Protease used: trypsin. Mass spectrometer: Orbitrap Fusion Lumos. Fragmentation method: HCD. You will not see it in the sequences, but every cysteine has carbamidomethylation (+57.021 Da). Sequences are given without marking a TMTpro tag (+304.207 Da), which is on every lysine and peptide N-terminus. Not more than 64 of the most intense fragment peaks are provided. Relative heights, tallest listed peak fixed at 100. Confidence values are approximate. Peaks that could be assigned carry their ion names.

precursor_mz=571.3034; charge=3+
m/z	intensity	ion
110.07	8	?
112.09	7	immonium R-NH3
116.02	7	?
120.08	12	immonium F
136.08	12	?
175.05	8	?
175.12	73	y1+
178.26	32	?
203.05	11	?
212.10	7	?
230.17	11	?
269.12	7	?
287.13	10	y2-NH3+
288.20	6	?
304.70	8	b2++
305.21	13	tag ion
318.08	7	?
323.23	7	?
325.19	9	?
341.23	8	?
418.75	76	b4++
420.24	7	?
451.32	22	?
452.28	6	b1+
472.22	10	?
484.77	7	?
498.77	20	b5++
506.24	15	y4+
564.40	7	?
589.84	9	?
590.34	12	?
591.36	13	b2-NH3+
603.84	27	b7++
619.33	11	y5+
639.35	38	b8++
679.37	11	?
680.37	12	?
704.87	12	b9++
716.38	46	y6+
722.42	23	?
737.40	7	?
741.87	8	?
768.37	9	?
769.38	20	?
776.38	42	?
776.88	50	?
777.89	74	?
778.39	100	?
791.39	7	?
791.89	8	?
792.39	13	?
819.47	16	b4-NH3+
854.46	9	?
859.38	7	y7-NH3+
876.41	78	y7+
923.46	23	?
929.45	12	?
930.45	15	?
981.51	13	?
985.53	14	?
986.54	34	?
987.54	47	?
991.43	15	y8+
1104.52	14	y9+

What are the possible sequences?
FRLDCPLAMER, probability 0.99